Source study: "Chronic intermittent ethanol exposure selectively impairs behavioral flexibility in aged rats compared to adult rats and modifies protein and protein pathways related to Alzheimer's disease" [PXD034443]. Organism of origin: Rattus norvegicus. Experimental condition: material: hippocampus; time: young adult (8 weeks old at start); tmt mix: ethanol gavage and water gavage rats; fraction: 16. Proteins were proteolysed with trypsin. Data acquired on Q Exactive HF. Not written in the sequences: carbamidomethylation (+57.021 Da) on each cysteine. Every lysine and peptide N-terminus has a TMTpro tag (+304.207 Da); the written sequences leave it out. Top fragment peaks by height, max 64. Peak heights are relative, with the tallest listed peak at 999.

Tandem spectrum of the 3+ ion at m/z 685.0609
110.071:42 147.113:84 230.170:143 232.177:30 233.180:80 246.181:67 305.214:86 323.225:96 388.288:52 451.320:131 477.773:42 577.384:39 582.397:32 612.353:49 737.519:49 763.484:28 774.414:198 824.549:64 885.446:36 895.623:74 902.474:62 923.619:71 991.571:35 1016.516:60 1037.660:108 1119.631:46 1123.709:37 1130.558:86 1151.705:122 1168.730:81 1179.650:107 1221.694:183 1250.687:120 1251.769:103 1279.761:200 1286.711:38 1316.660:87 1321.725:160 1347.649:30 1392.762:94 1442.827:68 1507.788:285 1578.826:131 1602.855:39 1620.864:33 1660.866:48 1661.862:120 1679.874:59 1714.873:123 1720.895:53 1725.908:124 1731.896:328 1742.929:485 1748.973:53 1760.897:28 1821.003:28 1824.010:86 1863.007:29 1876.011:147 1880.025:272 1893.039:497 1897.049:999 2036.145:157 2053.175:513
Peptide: KSVNNQYCK [0.99]
Elemental formula: C71[13C]21H152N18[15N]6O25S; Calculated monoisotopic mass: 2052.1608 Da; Error: +0.0 ppm; Explained intensity: 28%; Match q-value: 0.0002; Protein: protein-tyrosine-phosphatase (Ptpn3, A0ABK0L0K4); Location: 457-465; Species: Rattus norvegicus; Neutral mass: 2052.161 Da; Residues the ladder does not order: none
Explained peaks: y1 at 451.32, y3 at 774.41, y4 at 902.47, y5 at 1016.52, y6 at 1130.56, y8 at 1316.66, b1 at 737.52, b2 at 824.55, b3 at 923.62, b4 at 1037.66, b5 at 1151.71, b6 at 1279.76, b7 at 1442.83, b8 at 1602.86, y4-17 at 885.45, a3 at 895.62, a5 at 1123.71, a6 at 1251.77, precursor at 2053.18, cleaved tag at 305.21